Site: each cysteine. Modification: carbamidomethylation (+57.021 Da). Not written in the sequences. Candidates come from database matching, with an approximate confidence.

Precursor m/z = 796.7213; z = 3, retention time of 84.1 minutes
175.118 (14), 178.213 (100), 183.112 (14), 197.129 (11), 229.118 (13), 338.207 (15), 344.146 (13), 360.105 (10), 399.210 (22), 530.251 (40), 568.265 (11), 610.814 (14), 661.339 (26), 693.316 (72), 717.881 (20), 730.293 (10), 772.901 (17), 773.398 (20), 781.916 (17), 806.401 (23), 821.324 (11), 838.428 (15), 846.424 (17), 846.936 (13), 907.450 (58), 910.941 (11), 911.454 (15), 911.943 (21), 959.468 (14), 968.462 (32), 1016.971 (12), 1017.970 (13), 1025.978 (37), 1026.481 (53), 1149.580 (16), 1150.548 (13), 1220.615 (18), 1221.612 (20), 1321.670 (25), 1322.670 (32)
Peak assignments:
y_1 +R: 175.118
y_3 +SH: 399.210
y_4 +M: 530.251
y_5 +Y: 693.316
y_6 +L: 806.401
y_7 +T: 907.450
y_8 +K(gg): 1149.580
y_9 +A: 1220.615
y_9 2+: 610.814
y_10 +T: 1321.670
y_10 2+: 661.339
y_11 2+ +L: 717.881
y_12 2+ +Q: 781.916
y_13 2+ +E: 846.424
y_14 2+ +E: 910.941
y_15 2+ +D: 968.462
y_16 2+ +D: 1025.978
b_3 +(pyro)-QLL: 338.207
b_5 +DD: 568.265
y_12-H2O 2+: 772.901
y_12-NH3 2+: 773.398
y_15-H2O 2+: 959.468
y_16-H2O 2+: 1016.971
b_10-H2O: 1150.548
a_2: 197.129
int. LD: 229.118
int. LDD: 344.146
int. DDE: 360.105
y_16 2+ iso1: 1026.481
y_9 iso1: 1221.612
y_10 iso1: 1322.670
Proposed peptide: (pyro)-QLLDDEEQLTAK(gg)TLYMSHR (0.99)
Molecular formula: C102H162N28O36S
Calculated monoisotopic mass: 2387.1427 Da
Error: -0.3 ppm
Explained intensity: 77%
Source protein: Extended synaptotagmin-1 (ESYT1, Q9BSJ8)
Position in protein: 107-125
Taxon: Homo sapiens
Precursor neutral mass: 2387.142 Da

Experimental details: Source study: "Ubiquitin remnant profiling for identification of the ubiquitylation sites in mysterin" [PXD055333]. In terms of species, the sample is from Homo sapiens. The sample: strain: HEK293T; material: cells; genotype: mysterin RZ finger mutant (H4509A) overexpression; extract: K-ε-GG ubiquitin remnant peptide enrichment. Proteolysis: trypsin. Fragmentation by HCD; spectra measured on Orbitrap Fusion Lumos.